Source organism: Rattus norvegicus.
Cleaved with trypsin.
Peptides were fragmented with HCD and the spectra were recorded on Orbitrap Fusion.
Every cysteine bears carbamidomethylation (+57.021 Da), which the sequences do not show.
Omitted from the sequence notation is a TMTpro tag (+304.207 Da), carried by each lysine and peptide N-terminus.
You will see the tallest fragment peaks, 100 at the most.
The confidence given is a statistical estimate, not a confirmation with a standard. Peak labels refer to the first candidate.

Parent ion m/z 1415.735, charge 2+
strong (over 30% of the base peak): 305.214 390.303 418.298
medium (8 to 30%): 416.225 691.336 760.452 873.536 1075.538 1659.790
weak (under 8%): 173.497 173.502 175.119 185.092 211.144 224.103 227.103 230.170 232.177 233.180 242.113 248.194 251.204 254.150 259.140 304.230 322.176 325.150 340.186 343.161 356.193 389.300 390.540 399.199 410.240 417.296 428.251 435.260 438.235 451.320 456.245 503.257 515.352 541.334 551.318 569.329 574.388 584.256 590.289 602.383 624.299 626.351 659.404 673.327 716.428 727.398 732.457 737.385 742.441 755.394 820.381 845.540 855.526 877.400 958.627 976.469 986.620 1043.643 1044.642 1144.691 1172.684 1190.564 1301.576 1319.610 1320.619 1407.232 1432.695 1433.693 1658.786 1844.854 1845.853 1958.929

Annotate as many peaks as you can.
* 418.298 = b1+
* 390.303 = a1+
* 305.214 = cleaved tag
* 1075.538 = y11+
* 416.225 = y4+
* 691.336 = y7+
* 873.536 = b6+
* 760.452 = b5+
* 877.400 = y9+
* 986.620 = b7+
* 1172.684 = b9+
* 399.199 = y4-NH3+
* 343.161 = int(PSGT)
* 456.245 = int(PSGTL)
* 602.383 = b3+
* 976.469 = y10+
* 1845.853 = y18+ iso1
* 1658.786 = y16+
* 1190.564 = y12+
* 855.526 = b6-H2O+
* 175.119 = y1+
* 569.329 = int(PSGTLI)
* 590.289 = y6+
* 503.257 = y5+
* 845.540 = a6+
* 659.404 = b4+
* 322.176 = int(PEL-H2O)
* 584.256 = int(PELED)
* 732.457 = a5+
* 1844.854 = y18+
* 1433.693 = y14+ iso1
* 242.113 = int(PSG)
* 227.103 = int(EP)
* 1407.232 = precursor-NH3++
* 1432.695 = y14+
* 1320.619 = y13+ iso1
* 1044.642 = b8+ iso1
* 1319.610 = y13+
* 515.352 = b2+
* 574.388 = a3+
* 185.092 = int(PS)
* 958.627 = a7+
* 1043.643 = b8+
* 673.327 = y7-H2O+
* 820.381 = y8+
* 340.186 = int(PEL)
* 1144.691 = a9+
* 224.103 = int(PSG-H2O)
* 742.441 = b5-H2O+

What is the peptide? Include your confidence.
{"LPSGTLIGEPELEDVVGETSSPGSR": "very strong, 99%"}

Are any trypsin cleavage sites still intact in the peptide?
None.

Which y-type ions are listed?
y1, y4, y5, y6, y7, y8, y9, y10, y11, y12, y13, y14, y16 and y18.